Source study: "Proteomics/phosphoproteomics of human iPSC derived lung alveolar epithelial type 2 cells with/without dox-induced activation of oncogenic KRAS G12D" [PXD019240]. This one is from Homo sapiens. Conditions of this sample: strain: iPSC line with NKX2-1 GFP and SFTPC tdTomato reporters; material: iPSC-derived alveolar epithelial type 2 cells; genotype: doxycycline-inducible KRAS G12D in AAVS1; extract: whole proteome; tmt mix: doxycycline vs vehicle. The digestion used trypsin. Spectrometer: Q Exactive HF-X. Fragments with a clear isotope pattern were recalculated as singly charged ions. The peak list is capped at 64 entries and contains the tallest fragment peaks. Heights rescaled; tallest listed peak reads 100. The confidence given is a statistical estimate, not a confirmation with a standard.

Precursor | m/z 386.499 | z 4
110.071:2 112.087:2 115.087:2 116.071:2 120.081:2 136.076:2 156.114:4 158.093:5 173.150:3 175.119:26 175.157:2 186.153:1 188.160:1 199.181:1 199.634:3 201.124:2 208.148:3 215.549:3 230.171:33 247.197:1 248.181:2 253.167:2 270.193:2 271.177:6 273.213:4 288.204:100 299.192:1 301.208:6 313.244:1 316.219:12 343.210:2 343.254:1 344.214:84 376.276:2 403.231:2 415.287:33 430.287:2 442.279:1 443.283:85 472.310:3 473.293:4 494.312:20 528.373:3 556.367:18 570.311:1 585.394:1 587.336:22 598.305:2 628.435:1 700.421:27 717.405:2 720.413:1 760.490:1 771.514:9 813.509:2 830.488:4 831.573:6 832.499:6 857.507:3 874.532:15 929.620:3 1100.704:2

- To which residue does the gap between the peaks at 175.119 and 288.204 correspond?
  It works out to 113.085, which fits leucine or isoleucine (L/I) (residue mass 113.084).

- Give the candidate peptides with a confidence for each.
  * [TMT6plex]-NVLINK[TMT6plex]DIR (confidence 99%)

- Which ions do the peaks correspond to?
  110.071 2 unassigned
112.087 2 immonium R-NH3
115.087 2 unassigned
116.071 2 unassigned
120.081 2 unassigned
136.076 2 unassigned
156.114 4 unassigned
158.093 5 y1-NH3
173.150 3 unassigned
175.119 26 y1
175.157 2 unassigned
186.153 1 unassigned
188.160 1 unassigned
199.181 1 unassigned
199.634 3 unassigned
201.124 2 unassigned
208.148 3 unassigned
215.549 3 unassigned
230.171 33 cleaved tag
247.197 1 unassigned
248.181 2 unassigned
253.167 2 unassigned
270.193 2 y2-H2O
271.177 6 y2-NH3
273.213 4 unassigned
288.204 100 y2
299.192 1 unassigned
301.208 6 unassigned
313.244 1 unassigned
316.219 12 a1
343.210 2 unassigned
343.254 1 unassigned
344.214 84 b1
376.276 2 unassigned
403.231 2 y3
415.287 33 a2
430.287 2 unassigned
442.279 1 unassigned
443.283 85 b2
472.310 3 internal NK[TMT6plex]
473.293 4 internal K[TMT6plex]D
494.312 20 y6^2+
528.373 3 a3
556.367 18 b3
570.311 1 unassigned
585.394 1 internal INK[TMT6plex]
587.336 22 internal NK[TMT6plex]D
598.305 2 unassigned
628.435 1 unassigned
700.421 27 internal INK[TMT6plex]D
717.405 2 unassigned
720.413 1 unassigned
760.490 1 y4
771.514 9 unassigned
813.509 2 unassigned
830.488 4 unassigned
831.573 6 unassigned
832.499 6 unassigned
857.507 3 y5-NH3
874.532 15 y5
929.620 3 unassigned
1100.704 2 y7

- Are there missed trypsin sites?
  Cleavage did not occur after K6; the total is 1.

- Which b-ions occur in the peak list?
  b1, b2 and b3.

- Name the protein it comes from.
  Calreticulin (CALR, P27797), residues 154 to 162.